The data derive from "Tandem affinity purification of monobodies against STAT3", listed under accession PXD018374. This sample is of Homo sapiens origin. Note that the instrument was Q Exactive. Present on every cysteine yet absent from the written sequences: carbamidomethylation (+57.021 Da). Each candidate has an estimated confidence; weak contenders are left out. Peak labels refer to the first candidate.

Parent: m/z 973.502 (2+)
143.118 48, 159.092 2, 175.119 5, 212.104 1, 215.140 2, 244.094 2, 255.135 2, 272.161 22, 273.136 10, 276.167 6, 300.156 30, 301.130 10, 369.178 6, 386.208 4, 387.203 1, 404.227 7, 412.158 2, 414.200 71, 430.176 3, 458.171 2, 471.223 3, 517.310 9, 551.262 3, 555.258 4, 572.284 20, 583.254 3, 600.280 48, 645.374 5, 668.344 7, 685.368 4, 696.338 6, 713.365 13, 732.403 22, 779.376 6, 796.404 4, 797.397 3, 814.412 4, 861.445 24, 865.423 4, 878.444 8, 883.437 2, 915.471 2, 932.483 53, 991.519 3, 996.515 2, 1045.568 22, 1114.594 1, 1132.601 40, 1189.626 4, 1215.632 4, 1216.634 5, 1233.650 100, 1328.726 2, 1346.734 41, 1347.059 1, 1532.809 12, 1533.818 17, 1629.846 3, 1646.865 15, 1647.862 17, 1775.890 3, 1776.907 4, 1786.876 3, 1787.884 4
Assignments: none
Likeliest peptide: no reliable match